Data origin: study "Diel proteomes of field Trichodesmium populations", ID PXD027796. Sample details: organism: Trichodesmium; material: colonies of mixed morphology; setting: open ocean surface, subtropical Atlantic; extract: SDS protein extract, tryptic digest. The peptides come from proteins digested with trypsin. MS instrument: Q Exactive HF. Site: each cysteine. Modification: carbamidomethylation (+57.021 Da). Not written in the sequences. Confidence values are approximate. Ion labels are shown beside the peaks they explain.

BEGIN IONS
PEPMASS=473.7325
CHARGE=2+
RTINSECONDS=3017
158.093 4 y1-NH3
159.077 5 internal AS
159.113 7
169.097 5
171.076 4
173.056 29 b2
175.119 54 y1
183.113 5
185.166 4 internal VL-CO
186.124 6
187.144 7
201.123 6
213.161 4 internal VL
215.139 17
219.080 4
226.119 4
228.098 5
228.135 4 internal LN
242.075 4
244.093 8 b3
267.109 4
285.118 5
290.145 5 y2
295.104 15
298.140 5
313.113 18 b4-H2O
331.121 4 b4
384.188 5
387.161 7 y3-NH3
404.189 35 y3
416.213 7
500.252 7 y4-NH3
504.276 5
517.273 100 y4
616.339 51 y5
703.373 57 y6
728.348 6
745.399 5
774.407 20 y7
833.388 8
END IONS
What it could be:
#1 GDASVLNDR, 99%
PTMs: none; Molecular formula: C37H63N13O16; Calculated mass: 945.4516 Da; Share of listed intensity explained: 75%; Bond coverage: 7 of 8; Neutral mass: 945.450 Da; Order not shown by the fragments: G1-D2